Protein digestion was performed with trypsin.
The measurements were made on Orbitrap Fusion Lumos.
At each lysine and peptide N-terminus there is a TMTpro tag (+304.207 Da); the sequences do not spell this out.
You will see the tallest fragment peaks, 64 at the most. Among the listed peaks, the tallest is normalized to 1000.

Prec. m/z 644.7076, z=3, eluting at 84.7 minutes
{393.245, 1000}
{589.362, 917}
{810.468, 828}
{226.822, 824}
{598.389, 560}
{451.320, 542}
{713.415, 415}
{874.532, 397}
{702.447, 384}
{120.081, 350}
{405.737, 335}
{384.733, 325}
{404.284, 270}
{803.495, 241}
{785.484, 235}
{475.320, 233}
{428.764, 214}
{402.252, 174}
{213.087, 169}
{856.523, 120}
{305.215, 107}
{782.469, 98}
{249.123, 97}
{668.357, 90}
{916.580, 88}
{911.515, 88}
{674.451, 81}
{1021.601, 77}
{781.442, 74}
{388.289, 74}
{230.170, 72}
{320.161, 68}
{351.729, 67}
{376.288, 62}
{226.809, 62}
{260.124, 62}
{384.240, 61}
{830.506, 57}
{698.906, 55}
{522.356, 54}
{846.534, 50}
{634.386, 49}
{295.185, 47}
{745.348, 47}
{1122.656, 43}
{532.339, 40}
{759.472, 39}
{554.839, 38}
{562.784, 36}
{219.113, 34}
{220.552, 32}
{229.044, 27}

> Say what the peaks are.
451.32 (y1 +K), 598.39 (y2 +F), 713.42 (y3 +D), 810.47 (y4 +P), 405.74 (y4^2), 911.52 (y5 +T), 404.28 (b1 +V), 475.32 (b2 +A), 589.36 (b3 +N), 702.45 (b4 +L), 803.50 (b5 +T), 874.53 (b6 +A), 1021.60 (b7 +F), 1122.66 (b8 +T), 785.48 (b5-H2O), 856.52 (b6-H2O), 376.29 (a1), 674.45 (a4), 846.53 (a6), 213.09 (internal-PD), 219.11 (internal-AF), 249.12 (internal-FT), 320.16 (internal-TAF), 120.08 (Imm-F), 305.22 (whole tag)

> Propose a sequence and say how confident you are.
1) VANLTAFTPDFK (prob. 99%)